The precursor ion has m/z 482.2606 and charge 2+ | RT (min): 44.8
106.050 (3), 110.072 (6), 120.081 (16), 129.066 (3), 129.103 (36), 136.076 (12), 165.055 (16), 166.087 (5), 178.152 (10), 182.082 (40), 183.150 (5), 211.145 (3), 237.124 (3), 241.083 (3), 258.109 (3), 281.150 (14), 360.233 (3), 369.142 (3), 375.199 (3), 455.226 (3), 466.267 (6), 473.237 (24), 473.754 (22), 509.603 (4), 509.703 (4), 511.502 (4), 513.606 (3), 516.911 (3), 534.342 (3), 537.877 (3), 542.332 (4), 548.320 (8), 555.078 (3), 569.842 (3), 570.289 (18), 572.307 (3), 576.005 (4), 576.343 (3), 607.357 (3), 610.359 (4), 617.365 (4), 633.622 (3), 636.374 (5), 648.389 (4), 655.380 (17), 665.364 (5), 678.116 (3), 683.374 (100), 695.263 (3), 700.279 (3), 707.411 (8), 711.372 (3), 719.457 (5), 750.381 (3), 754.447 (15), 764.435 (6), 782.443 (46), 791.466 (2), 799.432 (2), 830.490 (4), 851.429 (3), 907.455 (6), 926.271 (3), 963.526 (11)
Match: QESKLPVY
Reliability: more likely than not, 75%
Close rivals: QESKPLVY (less likely, 15%)
Assigned peaks, assuming the first:
683.374: b6
782.443: b7
182.082: y1
473.237: b4
655.380: a6
754.447: a7
281.150: y2
136.076: imm(Y)
764.435: b7-H2O
665.364: b6-H2O
183.150: int(LP-CO)
237.124: b4++
241.083: b2-NH3
455.226: b4-H2O
258.109: b2
211.145: int(LP)
Apparently also in the isolation window: QEAGIKTAF (2+), giving y1 166.087, y4 466.267, y6 636.374, y7 707.411, b8 799.432

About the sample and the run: The analysed material came from Homo sapiens. Recorded for this sample: strain: HCT116; material: colon cancer cells. No protease step here; the peptides were measured undigested. Source instrument: Orbitrap Fusion Lumos.